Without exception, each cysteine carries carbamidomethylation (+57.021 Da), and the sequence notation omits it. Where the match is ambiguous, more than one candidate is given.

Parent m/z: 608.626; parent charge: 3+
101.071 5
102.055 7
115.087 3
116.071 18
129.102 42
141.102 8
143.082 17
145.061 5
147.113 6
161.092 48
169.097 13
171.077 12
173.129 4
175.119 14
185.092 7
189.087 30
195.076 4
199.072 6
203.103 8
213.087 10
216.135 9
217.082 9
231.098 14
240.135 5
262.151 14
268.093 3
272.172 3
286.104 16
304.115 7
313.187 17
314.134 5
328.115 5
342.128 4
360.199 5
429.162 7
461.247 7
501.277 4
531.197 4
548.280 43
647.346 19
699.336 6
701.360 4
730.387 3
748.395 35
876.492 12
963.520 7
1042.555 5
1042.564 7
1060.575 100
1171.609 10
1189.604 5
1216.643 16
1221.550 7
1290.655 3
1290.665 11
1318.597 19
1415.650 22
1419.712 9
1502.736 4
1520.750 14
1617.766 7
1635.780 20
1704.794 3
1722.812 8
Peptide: TSDTETEPSKTVSTANR
Chance of being right: 0.99
Runners-up: -
Theoretical neutral mass: 1822.8545 Da
Share of listed intensity explained: 68%
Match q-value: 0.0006
Source protein: Proliferation marker protein Ki-67 (MKI67, P46013)
Protein's organism: Homo sapiens
Assignments: imm(E) (102.055), a2 (161.092), b2-18 (171.077), y1 (175.119), int(PS) (185.092), b2 (189.087), int(DT-18) (199.072), int(TE-28) (203.103), int(TE-18) (213.087), int(SK) (216.135), int(DT) (217.082), int(TE) (231.098), b3-18 (286.104), b3 (304.115), int(PSK) (313.187), int(EPS) (314.134), y3 (360.199), y4 (461.247), y5 (548.280), y6 (647.346), y7-18 (730.387), y7 (748.395), y8 (876.492), y9 (963.520), y10-18 (1042.564), y10 (1060.575), y11-18 (1171.609), y12 (1290.665), y13 (1419.712), y14-18 (1502.736), y14 (1520.750), y15-18 (1617.766), y15 (1635.780), y16-18 (1704.794), y16 (1722.812)

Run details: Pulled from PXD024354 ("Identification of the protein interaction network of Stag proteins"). The sample under study is from Homo sapiens. Experimental condition: strain: HCT116 RAD21-mAID-mClover OsTIR1; material: chromatin-bound protein immunoprecipitate. Enzymatic digestion was performed using trypsin. Data were collected on Q Exactive. The software merged each recognised isotope cluster into one peak at charge 1.